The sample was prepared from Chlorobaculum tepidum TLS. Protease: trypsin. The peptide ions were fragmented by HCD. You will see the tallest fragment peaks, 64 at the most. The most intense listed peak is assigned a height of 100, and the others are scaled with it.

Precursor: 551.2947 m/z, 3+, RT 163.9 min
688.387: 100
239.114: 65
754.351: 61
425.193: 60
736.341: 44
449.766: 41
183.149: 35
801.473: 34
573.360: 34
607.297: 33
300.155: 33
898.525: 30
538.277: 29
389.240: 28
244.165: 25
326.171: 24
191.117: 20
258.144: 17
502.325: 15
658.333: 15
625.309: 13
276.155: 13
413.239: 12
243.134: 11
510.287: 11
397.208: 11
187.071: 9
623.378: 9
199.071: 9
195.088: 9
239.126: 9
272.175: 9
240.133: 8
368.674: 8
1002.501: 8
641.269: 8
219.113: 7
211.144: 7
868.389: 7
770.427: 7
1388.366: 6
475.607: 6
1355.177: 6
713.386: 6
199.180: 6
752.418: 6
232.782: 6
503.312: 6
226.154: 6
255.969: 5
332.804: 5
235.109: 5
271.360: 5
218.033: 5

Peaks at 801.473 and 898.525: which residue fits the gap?
Gap 97.052: proline (P), residue mass 97.053.

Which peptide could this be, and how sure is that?
THWISEPLDALLEK (confident, 99%)

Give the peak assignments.
- 276.155: y2
- 389.240: y3
- 502.325: y4
- 573.360: y5
- 688.387: y6
- 801.473: y7
- 898.525: y8
- 449.766: y8^2+
- 239.114: b2
- 425.193: b3
- 538.277: b4
- 625.309: b5
- 754.351: b6
- 258.144: y2-H2O
- 607.297: b5-H2O
- 736.341: b6-H2O
- 368.674: b6-H2O^2+
- 183.149: internal PL-CO
- 187.071: internal DA
- 211.144: internal PL
- 243.134: internal LE
- 300.155: internal LDA
- 326.171: internal PLD
- 397.208: internal PLDA
- 413.239: internal LDAL
- 623.378: internal PLDALL

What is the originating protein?
6-phosphogluconolactonase (pgl, Q8KBB8), residues 5 to 18.